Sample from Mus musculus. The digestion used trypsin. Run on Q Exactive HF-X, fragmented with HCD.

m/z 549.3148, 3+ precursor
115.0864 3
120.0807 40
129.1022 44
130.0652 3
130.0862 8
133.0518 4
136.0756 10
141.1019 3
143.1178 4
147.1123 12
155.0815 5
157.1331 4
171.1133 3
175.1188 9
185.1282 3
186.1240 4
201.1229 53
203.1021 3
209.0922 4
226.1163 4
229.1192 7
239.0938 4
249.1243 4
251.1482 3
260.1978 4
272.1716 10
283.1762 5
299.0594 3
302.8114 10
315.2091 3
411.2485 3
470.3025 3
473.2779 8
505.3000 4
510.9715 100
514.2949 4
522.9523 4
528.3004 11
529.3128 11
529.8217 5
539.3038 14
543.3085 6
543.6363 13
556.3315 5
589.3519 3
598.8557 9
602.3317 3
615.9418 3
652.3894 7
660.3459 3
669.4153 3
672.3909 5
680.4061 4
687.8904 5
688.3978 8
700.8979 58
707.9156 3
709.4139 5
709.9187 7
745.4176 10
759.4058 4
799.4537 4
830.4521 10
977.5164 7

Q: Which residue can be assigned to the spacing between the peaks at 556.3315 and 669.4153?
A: The observed gap, 113.0838, agrees with the residue mass of leucine or isoleucine (L/I), 113.0841.

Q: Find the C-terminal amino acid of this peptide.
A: Arginine, symbol R.

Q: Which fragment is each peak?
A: y1 at 175.1188 | y2 at 272.1716 | y4 at 556.3315 | y5 at 669.4153 | y9++ at 529.3128 | y12++ at 709.4139 | y12+++ at 473.2779 | y13+++ at 510.9715 | b2 at 229.1192 | b6 at 660.3459 | b8 at 830.4521 | b9 at 977.5164 | b12++ at 687.8904 | y3-NH3 at 411.2485 | y4-NH3 at 539.3038 | y5-NH3 at 652.3894 | y6-NH3 at 799.4537 | y10-NH3++ at 598.8557 | y11-NH3++ at 672.3909 | y12-NH3++ at 700.8979 | a2 at 201.1229 | parent-H2O+++ at 543.3085 | parent-NH3+++ at 543.6363 | IG-CO internal at 143.1178 | IG internal at 171.1133 | imm F at 120.0807 | b12++ isotope at 688.3978 | y12++ isotope at 709.9187

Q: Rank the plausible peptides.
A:
- DIGFRAVAFLQRPR, 99%